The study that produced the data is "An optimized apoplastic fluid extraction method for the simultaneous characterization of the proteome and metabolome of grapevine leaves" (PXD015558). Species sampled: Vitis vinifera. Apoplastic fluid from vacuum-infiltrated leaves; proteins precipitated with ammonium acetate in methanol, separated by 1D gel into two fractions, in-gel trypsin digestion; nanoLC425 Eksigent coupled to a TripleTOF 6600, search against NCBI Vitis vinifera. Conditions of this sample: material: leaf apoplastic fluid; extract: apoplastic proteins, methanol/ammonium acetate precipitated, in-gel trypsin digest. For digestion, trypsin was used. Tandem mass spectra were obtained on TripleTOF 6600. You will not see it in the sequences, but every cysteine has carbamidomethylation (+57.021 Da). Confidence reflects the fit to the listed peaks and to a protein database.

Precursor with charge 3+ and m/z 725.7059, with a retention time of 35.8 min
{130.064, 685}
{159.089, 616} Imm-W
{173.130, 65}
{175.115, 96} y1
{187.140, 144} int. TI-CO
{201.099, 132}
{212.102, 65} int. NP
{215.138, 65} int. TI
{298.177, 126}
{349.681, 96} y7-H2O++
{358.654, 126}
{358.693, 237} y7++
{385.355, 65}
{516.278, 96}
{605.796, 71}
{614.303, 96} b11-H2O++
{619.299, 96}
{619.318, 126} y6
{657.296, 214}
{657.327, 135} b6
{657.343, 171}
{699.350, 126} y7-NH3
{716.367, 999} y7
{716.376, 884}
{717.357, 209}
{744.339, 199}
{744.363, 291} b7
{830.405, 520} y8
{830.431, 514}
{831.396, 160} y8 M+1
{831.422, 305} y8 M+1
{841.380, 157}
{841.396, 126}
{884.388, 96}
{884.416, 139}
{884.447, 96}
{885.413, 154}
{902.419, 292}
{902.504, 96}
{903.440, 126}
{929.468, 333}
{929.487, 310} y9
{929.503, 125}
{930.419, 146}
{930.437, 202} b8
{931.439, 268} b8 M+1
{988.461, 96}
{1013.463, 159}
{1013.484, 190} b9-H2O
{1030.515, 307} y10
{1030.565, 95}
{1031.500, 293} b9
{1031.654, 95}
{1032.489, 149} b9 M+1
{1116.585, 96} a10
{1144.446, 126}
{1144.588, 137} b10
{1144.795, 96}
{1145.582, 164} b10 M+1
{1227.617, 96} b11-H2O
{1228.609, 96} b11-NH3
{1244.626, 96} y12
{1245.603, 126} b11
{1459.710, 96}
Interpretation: RLDSGQSWTITVNPGTTNAR picked at isotope +1
Confidence in the match: probable, 90%
Mods: none
Chemical formula: C91H148N30O32
Calculated mass: 2173.0876 Da
Matched intensity: 51%
Bond coverage: 10 of 19